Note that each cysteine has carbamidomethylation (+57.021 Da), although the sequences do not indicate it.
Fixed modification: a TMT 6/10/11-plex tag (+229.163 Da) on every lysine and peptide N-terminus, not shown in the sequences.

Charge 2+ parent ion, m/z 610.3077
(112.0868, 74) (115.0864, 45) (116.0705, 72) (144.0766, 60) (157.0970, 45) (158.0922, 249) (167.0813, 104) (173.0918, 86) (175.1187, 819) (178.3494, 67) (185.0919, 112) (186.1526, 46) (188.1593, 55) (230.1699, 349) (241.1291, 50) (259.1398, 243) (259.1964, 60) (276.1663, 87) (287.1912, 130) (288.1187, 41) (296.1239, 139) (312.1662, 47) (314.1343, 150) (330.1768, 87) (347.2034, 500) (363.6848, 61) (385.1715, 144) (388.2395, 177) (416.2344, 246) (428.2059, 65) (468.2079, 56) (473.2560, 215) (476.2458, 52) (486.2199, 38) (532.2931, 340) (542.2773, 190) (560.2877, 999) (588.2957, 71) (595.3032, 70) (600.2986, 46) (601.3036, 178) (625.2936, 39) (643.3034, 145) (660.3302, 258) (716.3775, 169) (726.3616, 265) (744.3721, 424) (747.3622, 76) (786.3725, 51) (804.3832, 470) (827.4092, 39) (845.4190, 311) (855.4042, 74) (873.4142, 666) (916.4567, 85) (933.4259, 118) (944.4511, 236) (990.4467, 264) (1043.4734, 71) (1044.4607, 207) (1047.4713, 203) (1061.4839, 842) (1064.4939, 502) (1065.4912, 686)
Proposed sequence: GEGSPSEATR (99%)
Modified residues: only the fixed ones; Elemental formula: C46[13C]4H83N14[15N]O20; Monoisotopic mass: 1218.6043 Da; Error: -2.9 ppm; Share of listed intensity explained: 72%
Peaks accounted for: y1 (175.12), y2 (276.17), y3 (347.20), y4 (476.25), y6 (660.33), y7 (747.36), y8 (804.38), y9 (933.43), b1 (287.19), b2 (416.23), b3 (473.26), b4 (560.29), b6 (744.37), b7 (873.41), b8 (944.45), y1-NH3 (158.09), y2-NH3 (259.14), y3-NH3 (330.18), y6-NH3 (643.30), y8-H2O (786.37), b4-H2O (542.28), b6-H2O (726.36), b7-H2O (855.40), a1 (259.20), a2 (388.24), a4 (532.29), a6 (716.38), a7 (845.42), a8 (916.46), precursor-H2O^2 (601.30), internal SP-CO (157.10), internal SP-H2O (167.08), internal AT (173.09), internal SP (185.09), internal SEA (288.12), internal PSE-H2O (296.12), internal PSE (314.13), internal PSEA (385.17), internal PSEAT (486.22), imm R-NH3 (112.09), whole tag (230.17)

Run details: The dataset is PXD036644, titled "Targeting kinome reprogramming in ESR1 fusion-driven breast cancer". The study's record names Homo sapiens and Mus musculus. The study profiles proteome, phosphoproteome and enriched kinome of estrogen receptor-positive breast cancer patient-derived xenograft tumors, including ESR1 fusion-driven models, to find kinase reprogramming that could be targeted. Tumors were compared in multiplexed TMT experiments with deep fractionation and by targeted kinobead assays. Conditions of this sample: material: patient-derived xenograft tumor; clinical group: ER-positive breast cancer; fraction: 04. The digestion used trypsin. The instrument was LTQ Orbitrap, and the fragmentation method was HCD.